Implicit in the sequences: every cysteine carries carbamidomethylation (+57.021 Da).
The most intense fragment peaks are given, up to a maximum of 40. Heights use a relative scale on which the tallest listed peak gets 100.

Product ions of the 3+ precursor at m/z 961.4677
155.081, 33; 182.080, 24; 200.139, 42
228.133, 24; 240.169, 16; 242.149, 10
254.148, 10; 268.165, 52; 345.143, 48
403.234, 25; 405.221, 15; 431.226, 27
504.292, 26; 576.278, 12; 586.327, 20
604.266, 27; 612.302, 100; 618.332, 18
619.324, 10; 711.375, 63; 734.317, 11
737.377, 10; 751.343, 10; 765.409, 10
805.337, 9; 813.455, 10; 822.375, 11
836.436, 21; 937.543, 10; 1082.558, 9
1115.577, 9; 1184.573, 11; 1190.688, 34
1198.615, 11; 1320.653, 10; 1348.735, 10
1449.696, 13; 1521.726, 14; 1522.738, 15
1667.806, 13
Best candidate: NIDNFFAENEQLAFNPGHIVPGLYY (probable, 90%)
Monoisotopic mass: 2881.3711 Da | Mass error: +3.5 ppm | Explained intensity: 70% | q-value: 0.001 | Precursor neutral mass: 2881.381 Da | Termini: one end was not made by the enzyme
Explained peaks: internal PG = 155.081, y1 = 182.080, a2 = 200.139, b2 = 228.133, internal QL = 242.149, internal VPG = 254.148, internal PGL = 268.165, y2 = 345.143, internal PGHI = 405.221, internal PGLY = 431.226, internal PGHIV = 504.292, a5 = 576.278, b5 = 604.266, y5 = 612.302, y6 = 711.375, b6-17 = 734.317, b6 = 751.343, b7-17 = 805.337, b7 = 822.375, y15-17^2 = 836.436, y10 = 1115.577, b21^2 = 1184.573

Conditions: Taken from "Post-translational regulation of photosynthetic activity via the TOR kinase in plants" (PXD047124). This one is from Nicotiana benthamiana. Experimental condition: material: leaf; treatment: AZD-8055 (TOR inhibitor); dose: 10 µM. The protease used was trypsin. MS/MS on Q Exactive, fragmentation by HCD.